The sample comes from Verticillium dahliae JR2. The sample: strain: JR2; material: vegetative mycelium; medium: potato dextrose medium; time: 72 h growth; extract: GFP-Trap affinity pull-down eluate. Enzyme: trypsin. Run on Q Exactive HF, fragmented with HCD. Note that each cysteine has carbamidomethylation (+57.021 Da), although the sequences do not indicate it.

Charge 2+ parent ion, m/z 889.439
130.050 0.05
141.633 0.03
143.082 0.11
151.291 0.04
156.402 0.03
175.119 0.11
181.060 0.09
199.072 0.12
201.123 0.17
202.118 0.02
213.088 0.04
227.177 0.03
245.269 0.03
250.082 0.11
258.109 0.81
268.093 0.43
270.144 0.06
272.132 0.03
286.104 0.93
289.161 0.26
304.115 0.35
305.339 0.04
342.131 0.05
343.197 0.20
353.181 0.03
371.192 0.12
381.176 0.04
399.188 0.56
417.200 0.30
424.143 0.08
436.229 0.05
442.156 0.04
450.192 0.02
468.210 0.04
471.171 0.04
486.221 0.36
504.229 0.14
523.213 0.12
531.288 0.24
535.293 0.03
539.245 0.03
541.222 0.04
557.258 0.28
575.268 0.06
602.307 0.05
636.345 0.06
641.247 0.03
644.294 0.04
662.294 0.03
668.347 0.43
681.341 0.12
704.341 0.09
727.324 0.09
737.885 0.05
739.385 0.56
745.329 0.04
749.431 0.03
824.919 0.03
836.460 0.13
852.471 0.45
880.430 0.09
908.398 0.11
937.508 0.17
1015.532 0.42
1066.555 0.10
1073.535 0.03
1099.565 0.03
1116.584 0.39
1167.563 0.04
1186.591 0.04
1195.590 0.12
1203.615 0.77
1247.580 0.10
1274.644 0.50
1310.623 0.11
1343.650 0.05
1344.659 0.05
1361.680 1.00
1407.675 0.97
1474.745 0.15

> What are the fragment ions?
mz,ion
175.119,y1 +R
289.161,y2 +N
531.288,y4 +IE
668.347,y5 +H
739.385,y6 +A
852.471,y7 +L
1015.532,y8 +Y
1116.584,y9 +T
1203.615,y10 +S
602.307,y10^2
1274.644,y11 +A
1361.680,y12 +S
681.341,y12^2
1474.745,y13 +L
737.885,y13^2
824.919,y15^2 +SS
130.050,b1 +(ac)-S
304.115,b3 +SS
417.200,b4 +L
504.229,b5 +S
575.268,b6 +A
662.294,b7 +S
1247.580,b12
272.132,y2-NH3
1099.565,y9-NH3
1186.591,y10-NH3
1343.650,y12-H2O
1344.659,y12-NH3
199.072,b2-H2O
286.104,b3-H2O
399.188,b4-H2O
486.221,b5-H2O
557.258,b6-H2O
644.294,b7-H2O
745.329,b8-H2O
908.398,b9-H2O
880.430,prec-H2O^2
201.123,internal SL

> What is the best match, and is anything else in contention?
(ac)-SSSLSASTYLAHIENR - confident